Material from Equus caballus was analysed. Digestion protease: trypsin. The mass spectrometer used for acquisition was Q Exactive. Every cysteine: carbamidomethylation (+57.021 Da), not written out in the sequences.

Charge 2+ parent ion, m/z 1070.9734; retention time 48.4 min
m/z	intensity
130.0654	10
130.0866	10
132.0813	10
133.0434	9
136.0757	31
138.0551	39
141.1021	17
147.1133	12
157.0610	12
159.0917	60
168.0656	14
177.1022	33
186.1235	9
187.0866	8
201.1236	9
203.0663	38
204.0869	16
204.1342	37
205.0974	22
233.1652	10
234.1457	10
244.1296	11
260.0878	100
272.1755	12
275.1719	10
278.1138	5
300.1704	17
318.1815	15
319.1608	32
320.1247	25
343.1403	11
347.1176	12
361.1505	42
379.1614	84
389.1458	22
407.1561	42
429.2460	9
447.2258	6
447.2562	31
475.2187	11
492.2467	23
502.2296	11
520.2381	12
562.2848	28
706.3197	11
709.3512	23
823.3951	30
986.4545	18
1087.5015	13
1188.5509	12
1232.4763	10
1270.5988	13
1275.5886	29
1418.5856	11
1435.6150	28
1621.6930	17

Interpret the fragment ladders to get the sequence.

A neutral mass of 2139.932 Da follows from the precursor at m/z 1070.9734 with charge 2+.

Starting from water plus a proton (19.018), the y series reads from the C-terminus:
y1 147.1133: +128.0955 = K
y2 204.1342: +57.0209 = G
y3 319.1608: +115.0266 = D
y4 447.2562: +128.0954 = K
y5 562.2848: +115.0286 = D
y6 709.3512: +147.0664 = F
y7 823.3951: +114.0439 = N
y8 986.4545: +163.0594 = Y
y9 1087.5015: +101.0470 = T
y10 1188.5509: +101.0494 = T
y11 1275.5886: +87.0377 = S
y12 1435.6150: +160.0264 = C(+57.02)
y13 1621.6930: +186.0780 = W
Interval from the last y ion to the full peptide (MH+): 519.25 = a stretch that the mass alone does not identify

In the b series, reading runs from the N-terminus and begins at a proton (1.007):
b2 203.0663: +202.0590 = a gap consistent with A + M, or D + S
b3 260.0878: +57.0215 = G
b4 407.1561: +147.0683 = F
b5 520.2381: +113.0820 = L/I
b6 706.3197: +186.0816 = W

So far the sequence reads {202.0590}GFLWCSTTYNFDKDGK, with masses in place of the unread parts. L is written for L/I.

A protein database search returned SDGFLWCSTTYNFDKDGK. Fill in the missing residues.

SD weighs 202.059, for the gap of 202.0590.
Total: 2139.921 Da calculated, 2139.932 Da from the precursor.

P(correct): 99%
Peak labels: y1-17 = 130.09, immonium C(cam) = 133.04, immonium Y = 136.08, y1 = 147.11, immonium W = 159.09, int GF-28 = 177.10, y2-18 = 186.12, b2 = 203.07, y2 = 204.13, int GF = 205.10, int DK = 244.13, b3 = 260.09, int LW-28 = 272.18, int YN = 278.11, int LW = 300.17, int GFL = 318.18, y3 = 319.16, int DGF = 320.12, int WC = 347.12, a4 = 379.16, b4-18 = 389.15, b4 = 407.16, y4-18 = 429.25, y4 = 447.26, a5 = 492.25, b5-18 = 502.23, b5 = 520.24, y5 = 562.28, b6 = 706.32, y6 = 709.35, y7 = 823.40, y8 = 986.45, y9 = 1087.50, y10 = 1188.55, y11 = 1275.59, y12-17 = 1418.59, y12 = 1435.62, y13 = 1621.69